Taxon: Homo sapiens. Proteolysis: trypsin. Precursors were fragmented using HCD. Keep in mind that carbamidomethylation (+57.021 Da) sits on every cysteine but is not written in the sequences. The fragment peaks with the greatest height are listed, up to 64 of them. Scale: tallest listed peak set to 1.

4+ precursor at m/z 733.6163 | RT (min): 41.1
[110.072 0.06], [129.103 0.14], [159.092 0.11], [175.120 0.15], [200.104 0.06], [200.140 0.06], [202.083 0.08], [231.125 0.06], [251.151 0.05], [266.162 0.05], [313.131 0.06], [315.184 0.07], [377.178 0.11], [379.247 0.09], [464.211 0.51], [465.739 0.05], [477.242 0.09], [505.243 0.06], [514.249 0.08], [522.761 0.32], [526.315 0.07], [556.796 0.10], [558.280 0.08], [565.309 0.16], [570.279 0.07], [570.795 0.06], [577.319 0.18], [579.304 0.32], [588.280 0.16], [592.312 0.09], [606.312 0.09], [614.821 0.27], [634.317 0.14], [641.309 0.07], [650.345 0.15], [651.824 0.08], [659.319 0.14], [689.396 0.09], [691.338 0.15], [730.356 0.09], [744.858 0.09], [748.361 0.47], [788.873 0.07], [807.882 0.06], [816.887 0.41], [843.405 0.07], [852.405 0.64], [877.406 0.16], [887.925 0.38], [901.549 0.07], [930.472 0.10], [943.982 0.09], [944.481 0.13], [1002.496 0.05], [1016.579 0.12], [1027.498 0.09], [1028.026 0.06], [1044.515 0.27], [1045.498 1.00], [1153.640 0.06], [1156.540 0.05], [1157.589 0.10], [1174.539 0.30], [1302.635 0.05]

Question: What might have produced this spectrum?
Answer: {"KHLFSSTENLAAGSWKEPAEGGGLSSDR": "99%"}

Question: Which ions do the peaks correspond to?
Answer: 110.072 imm(H), 159.092 imm(W), 175.120 y1, 200.104 internal AAG, 251.151 internal HL, 266.162 b2, 315.184 internal WK, 377.178 y3, 379.247 b3, 464.211 y4, 465.739 b8^2, 514.249 b9-NH3^2, 522.761 b9^2, 526.315 b4, 570.795 b10-NH3^2, 579.304 b10^2, 606.312 b11-NH3^2, 614.821 b11^2, 634.317 y6, 650.345 b12^2, 651.824 y13^2, 691.338 y7, 730.356 y8-H2O, 744.858 y14^2, 748.361 y8, 807.882 y16-H2O^2, 816.887 y16^2, 843.405 y17-H2O^2, 852.405 y17^2, 877.406 y9, 887.925 y18^2, 930.472 b8, 943.982 b17^2, 944.481 b17^2 isotope, 1027.498 b9-NH3, 1028.026 b19^2, 1044.515 b9, 1045.498 y11, 1156.540 y12-H2O, 1157.589 b10, 1174.539 y12, 1302.635 y13

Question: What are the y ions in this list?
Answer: y1, y3, y4, y6, y7, y8, y9, y11, y12, y13, y14, y16, y17 and y18.

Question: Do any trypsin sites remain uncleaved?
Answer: 2; cleavage was missed after K1 and K16.